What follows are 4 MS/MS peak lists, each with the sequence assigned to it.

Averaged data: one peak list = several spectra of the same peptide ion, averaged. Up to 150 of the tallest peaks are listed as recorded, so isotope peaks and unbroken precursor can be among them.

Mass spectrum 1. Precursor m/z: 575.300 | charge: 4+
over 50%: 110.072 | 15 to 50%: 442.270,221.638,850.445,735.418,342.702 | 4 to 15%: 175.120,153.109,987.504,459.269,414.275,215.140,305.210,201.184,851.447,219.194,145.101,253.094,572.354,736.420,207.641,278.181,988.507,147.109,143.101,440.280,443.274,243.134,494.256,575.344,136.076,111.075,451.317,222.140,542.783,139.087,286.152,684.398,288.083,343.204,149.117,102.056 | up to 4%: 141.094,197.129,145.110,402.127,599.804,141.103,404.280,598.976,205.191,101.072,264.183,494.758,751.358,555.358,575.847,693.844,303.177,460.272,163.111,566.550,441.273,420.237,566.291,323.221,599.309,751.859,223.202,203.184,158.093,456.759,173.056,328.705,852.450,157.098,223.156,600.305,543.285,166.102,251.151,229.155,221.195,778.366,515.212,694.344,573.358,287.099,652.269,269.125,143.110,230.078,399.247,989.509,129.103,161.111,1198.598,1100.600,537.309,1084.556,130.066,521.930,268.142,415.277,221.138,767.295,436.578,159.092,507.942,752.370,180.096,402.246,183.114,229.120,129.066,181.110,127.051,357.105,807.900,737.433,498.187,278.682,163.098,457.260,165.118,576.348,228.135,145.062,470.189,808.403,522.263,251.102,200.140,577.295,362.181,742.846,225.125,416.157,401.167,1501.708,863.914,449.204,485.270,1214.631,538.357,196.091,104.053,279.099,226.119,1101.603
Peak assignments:
110.072  immonium H
442.270  b1
221.638  b1++
850.445  y7
735.418  y6
342.702  b3++
175.120  y1
987.504  y8
459.269  y4
414.275  a1
215.140  internal IE-CO
305.210  cleaved tag
851.447  y7 M+1
253.094  internal HD
572.354  y5
736.420  y6 M+1
278.181  b2++
988.507  y8 M+1
443.274  b1 M+1
243.134  internal IE
494.256  y8++
136.076  immonium Y
111.075  immonium H M+1
222.140  b1++ M+1
542.783  b7++
286.152  y2-NH3
684.398  b3
288.083  internal N(deam)GD
343.204  b3++ M+1
102.056  immonium E
402.127  internal N(deam)GDN
599.804  b8++
101.072  immonium Q
494.758  y8++ M+1
751.358  y13++
555.358  b2
693.844  y12++
303.177  y2
460.272  y4 M+1
751.859  y13++ M+1
158.093  y1-NH3
456.759  b5++
173.056  internal N(deam)G
852.450  y7 M+2
157.098  internal GV
223.156  internal LH-CO
600.305  b8++ M+1
543.285  b7++ M+1
251.151  internal LH
694.344  y12++ M+1
573.358  y5 M+1
287.099  internal GDN
230.078  internal DN
399.247  b4++
989.509  y8 M+2
129.103  internal GV-CO
1198.598  b8
1100.600  y9
1084.556  b7
521.930  b11+++
415.277  a1 M+1
752.370  y13++ M+2
402.246  y3
229.120  internal IN(deam)
807.900  y14++
737.433  y6 M+2
278.682  b2++ M+1
457.260  b5++ M+1
228.135  internal NL
145.062  internal N(deam)G-CO
808.403  y14++ M+1
522.263  b11+++ M+1
251.102  internal DY-CO
200.140  internal NL-CO
742.846  y13-NH3++
225.125  internal IE-H2O
416.157  internal HDY
401.167  internal IN(deam)GD
1501.708  y13
863.914  b12++
449.204  internal DYLG
485.270  b6++
1214.631  y10
279.099  internal DY
1101.603  y9 M+1
Matches:
  (itraq8)-HIEIN(deam)GDNLHDYLGVQR [almost certain]

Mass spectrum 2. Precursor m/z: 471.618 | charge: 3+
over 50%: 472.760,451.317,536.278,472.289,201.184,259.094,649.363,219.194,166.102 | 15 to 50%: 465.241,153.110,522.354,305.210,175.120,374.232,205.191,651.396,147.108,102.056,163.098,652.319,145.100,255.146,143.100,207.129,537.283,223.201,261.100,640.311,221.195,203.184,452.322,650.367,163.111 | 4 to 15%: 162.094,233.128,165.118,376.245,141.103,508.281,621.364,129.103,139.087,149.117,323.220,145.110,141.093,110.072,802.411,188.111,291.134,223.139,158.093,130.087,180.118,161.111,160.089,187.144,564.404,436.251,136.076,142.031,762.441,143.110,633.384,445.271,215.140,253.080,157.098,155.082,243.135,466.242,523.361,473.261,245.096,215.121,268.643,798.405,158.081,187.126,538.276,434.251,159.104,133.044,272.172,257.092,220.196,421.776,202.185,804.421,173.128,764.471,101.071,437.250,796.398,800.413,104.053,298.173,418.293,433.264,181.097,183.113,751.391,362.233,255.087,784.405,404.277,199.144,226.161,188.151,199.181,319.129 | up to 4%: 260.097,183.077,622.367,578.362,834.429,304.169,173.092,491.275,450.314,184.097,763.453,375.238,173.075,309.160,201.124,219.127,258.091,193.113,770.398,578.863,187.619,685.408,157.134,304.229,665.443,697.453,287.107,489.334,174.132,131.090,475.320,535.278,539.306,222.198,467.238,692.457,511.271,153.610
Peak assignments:
451.317  y1
536.278  b2
649.363  b3
465.241  b1
522.354  y2
305.210  cleaved tag
374.232  y4-NH3++
651.396  y3
102.056  immonium E
537.283  b2 M+1
452.322  y1 M+1
650.367  b3 M+1
508.281  a2
621.364  a3
762.441  b4
633.384  y3-H2O
466.242  b1 M+1
523.361  y2 M+1
133.044  immonium C(cam)
226.161  y1++
622.367  a3 M+1
763.453  b4 M+1
467.238  b1 M+2
Matches:
  (itraq8)-C(cam)ALIEAK(itraq8) [almost certain]

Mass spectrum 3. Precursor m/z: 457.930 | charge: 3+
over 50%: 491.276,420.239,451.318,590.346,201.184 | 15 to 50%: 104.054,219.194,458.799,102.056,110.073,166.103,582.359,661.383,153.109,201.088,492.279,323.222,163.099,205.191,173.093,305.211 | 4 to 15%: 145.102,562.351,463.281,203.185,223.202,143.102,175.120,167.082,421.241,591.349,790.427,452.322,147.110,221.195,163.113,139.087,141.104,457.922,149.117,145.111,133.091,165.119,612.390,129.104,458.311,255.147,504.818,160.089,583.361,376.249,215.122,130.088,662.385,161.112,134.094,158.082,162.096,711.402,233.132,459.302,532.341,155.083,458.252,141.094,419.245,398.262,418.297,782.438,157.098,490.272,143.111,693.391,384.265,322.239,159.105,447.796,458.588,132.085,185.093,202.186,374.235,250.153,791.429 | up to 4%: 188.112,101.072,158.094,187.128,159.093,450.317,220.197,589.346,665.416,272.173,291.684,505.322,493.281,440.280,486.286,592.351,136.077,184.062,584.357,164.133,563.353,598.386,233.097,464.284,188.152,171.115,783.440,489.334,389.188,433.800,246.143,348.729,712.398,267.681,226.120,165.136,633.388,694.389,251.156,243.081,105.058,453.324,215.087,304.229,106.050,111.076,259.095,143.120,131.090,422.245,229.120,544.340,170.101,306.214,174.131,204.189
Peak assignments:
491.276  b2
420.239  b1
451.318  y1
590.346  b3
104.054  immonium M
102.056  immonium E
582.359  y2
661.383  b4
492.279  b2 M+1
305.211  cleaved tag
562.351  a3
463.281  a2
421.241  b1 M+1
591.349  b3 M+1
790.427  b5
452.322  y1 M+1
583.361  y2 M+1
662.385  b4 M+1
711.402  y3
782.438  y4
693.391  y3-H2O
791.429  b5 M+1
291.684  y2++
493.281  b2 M+2
592.351  b3 M+2
584.357  y2 M+2
563.353  a3 M+1
464.284  a2 M+1
783.440  y4 M+1
712.398  y3 M+1
633.388  a4
694.389  y3-H2O M+1
105.058  immonium M M+1
453.324  y1 M+2
422.245  b1 M+2
306.214  cleaved tag M+1
Matches:
  (itraq8)-DAVAEMK(itraq8) [almost certain]

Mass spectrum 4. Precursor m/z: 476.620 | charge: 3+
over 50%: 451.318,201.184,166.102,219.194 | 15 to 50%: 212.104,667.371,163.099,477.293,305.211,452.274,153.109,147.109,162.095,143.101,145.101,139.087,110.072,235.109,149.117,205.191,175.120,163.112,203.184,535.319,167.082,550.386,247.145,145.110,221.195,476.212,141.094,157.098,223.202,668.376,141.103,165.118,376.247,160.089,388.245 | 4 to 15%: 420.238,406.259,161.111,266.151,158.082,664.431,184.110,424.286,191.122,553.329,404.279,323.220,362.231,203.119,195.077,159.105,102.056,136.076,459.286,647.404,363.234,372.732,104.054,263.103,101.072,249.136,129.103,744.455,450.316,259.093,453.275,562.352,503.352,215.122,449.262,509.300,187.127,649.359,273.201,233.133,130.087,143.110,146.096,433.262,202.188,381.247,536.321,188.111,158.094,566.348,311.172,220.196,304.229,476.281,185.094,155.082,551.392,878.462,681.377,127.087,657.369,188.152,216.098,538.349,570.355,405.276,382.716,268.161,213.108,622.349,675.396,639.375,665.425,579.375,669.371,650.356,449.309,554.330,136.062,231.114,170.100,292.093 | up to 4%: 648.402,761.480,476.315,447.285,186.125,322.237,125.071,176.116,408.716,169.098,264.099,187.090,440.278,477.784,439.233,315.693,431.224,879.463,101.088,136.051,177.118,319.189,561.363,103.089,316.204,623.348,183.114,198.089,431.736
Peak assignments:
451.318  y1
667.371  b3
305.211  cleaved tag
452.274  b1
535.319  b2-H2O
550.386  y2
668.376  b3 M+1
664.431  y3
424.286  a1
553.329  b2
647.404  y3-NH3
372.732  y4-NH3++
744.455  y4-NH3
453.275  b1 M+1
649.359  b3-H2O
381.247  y4++
536.321  b2-H2O M+1
551.392  y2 M+1
878.462  b5
639.375  a3
665.425  y3 M+1
669.371  b3 M+2
650.356  b3-H2O M+1
554.330  b2 M+1
648.402  y3-NH3 M+1
761.480  y4
879.463  b5 M+1
Matches:
  (itraq8)-FTNPNVK(itraq8) [almost certain]

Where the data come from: organism=Escherichia coli. Fragmented by HCD.